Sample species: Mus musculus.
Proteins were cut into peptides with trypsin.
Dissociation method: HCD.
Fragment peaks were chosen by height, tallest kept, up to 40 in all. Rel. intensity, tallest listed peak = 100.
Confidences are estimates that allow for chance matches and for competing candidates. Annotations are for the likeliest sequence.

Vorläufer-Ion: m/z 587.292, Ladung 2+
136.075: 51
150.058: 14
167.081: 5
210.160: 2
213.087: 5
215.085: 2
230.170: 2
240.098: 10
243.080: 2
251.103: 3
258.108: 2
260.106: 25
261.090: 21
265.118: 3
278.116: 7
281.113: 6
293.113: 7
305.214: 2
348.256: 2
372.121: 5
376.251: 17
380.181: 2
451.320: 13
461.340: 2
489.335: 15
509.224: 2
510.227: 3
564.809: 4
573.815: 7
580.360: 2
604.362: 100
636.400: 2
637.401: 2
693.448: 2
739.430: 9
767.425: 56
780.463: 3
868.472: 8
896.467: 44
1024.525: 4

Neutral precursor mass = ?
It comes to 1172.569 Da, via (m/z − 1.00728) × 2.

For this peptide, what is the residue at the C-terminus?
Methionine (M).

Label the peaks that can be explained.
136.08 -> Imm-Y; 150.06 -> y1+; 240.10 -> internal-EQ-H2O; 258.11 -> internal-EQ; 260.11 -> y2-H2O+; 261.09 -> y2-NH3+; 265.12 -> internal-YE-CO; 278.12 -> y2+; 293.11 -> internal-YE; 305.21 -> whole tag; 348.26 -> a1+; 376.25 -> b1+; 461.34 -> a2+; 489.34 -> b2+; 604.36 -> b3+; 739.43 -> a4+; 767.43 -> b4+; 868.47 -> a5+; 896.47 -> b5+; 1024.53 -> b6+

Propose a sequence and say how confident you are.
[TMTpro]-AIDYEQM
Reliability: 99%

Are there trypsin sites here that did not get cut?
No missed sites.

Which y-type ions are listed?
y1 and y2.

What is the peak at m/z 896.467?
m/z 896.467 is b5+: the first 5 residues (AIDYE), charge 1+.

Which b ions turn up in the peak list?
b1, b2, b3, b4, b5 and b6.